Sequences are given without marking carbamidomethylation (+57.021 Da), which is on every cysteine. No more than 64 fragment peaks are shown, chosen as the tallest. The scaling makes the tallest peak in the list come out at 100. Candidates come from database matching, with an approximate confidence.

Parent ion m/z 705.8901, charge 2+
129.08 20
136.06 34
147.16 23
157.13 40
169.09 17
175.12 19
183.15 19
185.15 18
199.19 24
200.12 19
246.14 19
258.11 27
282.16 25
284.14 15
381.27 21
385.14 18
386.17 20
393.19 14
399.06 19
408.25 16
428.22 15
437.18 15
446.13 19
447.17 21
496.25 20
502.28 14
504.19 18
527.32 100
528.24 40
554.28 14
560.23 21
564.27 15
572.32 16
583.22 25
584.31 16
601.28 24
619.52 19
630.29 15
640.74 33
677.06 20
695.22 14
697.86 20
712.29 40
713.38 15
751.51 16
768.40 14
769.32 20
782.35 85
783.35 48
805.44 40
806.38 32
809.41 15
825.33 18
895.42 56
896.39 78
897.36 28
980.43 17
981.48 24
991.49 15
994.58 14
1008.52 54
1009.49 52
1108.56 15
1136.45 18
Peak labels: 147.16 (y(1)), 258.11 (b(2)), 504.19 (b(4)), 782.35 (b(6)), 895.42 (b(7)), 1008.52 (b(8)), 385.14 (y(3)-H2O), 386.17 (y(3)-NH3), 991.49 (b(8)-NH3), 1108.56 (a(9)), 129.08 (a(1) or y(1)-H2O), 136.06 (imm Y), 783.35 (b(6) 13C)
Shortlist:
* RTVFYDLLQQK [0.99]
PTMs: none; Backbone bonds with an ion: 6 of 10; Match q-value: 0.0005; From protein: Sulfotransferase (Tery_1486, Q115Q0); Protein's organism: Trichodesmium erythraeum

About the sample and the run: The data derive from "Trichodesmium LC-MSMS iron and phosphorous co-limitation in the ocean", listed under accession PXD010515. The sample comes from Trichodesmium erythraeum IMS101. Sample details: strain: IMS101. Proteins were cut into peptides with trypsin. Data acquired on Orbitrap Fusion. The fragment scans are low resolution (about ±0.5 m/z).